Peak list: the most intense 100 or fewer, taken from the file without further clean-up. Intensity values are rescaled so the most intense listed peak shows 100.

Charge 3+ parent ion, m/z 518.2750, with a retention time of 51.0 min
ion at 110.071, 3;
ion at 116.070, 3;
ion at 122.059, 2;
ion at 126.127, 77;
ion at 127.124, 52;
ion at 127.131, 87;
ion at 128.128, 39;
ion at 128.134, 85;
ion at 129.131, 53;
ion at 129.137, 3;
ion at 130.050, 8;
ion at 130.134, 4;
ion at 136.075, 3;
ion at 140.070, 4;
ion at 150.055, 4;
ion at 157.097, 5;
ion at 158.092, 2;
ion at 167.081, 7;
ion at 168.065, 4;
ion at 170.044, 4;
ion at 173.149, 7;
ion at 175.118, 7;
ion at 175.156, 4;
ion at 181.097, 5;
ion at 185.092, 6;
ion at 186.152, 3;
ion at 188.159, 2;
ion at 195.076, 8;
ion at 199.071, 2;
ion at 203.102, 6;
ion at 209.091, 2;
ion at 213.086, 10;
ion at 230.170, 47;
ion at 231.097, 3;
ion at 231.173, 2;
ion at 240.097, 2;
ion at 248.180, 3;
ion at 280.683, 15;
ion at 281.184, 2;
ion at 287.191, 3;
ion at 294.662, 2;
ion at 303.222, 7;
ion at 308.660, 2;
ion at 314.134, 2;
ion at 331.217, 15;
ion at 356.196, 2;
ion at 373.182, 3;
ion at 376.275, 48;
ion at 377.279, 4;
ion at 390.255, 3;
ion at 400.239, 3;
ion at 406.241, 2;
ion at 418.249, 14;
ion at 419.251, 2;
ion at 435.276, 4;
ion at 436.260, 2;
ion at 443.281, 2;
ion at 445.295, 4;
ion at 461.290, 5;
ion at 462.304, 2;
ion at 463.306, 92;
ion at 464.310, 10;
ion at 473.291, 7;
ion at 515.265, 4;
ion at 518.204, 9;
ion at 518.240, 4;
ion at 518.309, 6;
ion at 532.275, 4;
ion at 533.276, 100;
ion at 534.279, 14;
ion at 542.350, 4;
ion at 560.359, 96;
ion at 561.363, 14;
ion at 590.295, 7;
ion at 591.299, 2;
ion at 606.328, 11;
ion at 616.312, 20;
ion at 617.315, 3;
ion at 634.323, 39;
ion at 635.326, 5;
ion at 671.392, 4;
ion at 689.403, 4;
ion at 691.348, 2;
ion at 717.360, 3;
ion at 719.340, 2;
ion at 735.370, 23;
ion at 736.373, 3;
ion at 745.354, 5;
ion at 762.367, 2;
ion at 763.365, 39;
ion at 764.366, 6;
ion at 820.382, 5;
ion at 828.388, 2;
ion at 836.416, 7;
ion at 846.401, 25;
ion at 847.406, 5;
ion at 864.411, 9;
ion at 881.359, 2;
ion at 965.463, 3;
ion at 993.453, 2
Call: [+229.1629]-TSDTETEPSK[+229.1629] 99%
PTMs: a TMT 6/10/11-plex tag on the N-terminus and a TMT 6/10/11-plex tag on K10; Elemental formula: C59[13C]8H111N13[15N]2O26; Explained intensity: 87%; Protein: Proliferation marker protein Ki-67 (MKI67, P46013); Residues: 858-867; Neutral mass: 1551.803 Da; Residues the ladder does not order: none
Assigned peaks: b3 at 533.276; y3 at 560.359; y2 at 463.306; reporter ion at 127.131; reporter ion at 128.134; reporter ion at 126.127; reporter ion at 129.131; reporter ion at 127.124; y1 at 376.275; cleaved tag at 230.170; b5 at 763.365; b4 at 634.323; reporter ion at 128.128; b6-H2O at 846.401; a5 at 735.370; b4-H2O at 616.312; b1 at 331.217; y3²⁺ at 280.683; b2 at 418.249; y3 iso1 at 561.363; b3 iso1 at 534.279; a4 at 606.328; internal-TE-H2O at 213.086; y2 iso1 at 464.310; b6 at 864.411; internal-PS-H2O at 167.081; a1 at 303.222; a6 at 836.416; internal-TE-CO at 203.102; b5 iso1 at 764.366; internal-PS at 185.092; b6-H2O iso1 at 847.406; internal-PS-CO at 157.097; b5-H2O at 745.354; b4 iso1 at 635.326; y4-H2O at 671.392; y2-H2O at 445.295; y1 iso1 at 377.279; b3-H2O at 515.265; reporter ion at 130.134; y4 at 689.403; y3-H2O at 542.350; internal-TE at 231.097; a2 at 390.255; reporter ion at 129.137; a7 at 965.463; a5 iso1 at 736.373; b2-H2O at 400.239; b4-H2O iso1 at 617.315; cleaved tag iso1 at 231.173; internal-EPS at 314.134; b7 at 993.453; y3²⁺ iso1 at 281.184; b2 iso1 at 419.251

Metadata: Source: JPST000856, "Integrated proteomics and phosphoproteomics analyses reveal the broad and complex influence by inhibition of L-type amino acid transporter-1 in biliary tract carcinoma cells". organism=Homo sapiens. The sample: strain: KKU-055; material: biliary tract cancer cells; extract: whole proteome. Protease for the digest: trypsin. Note that the instrument was Q Exactive.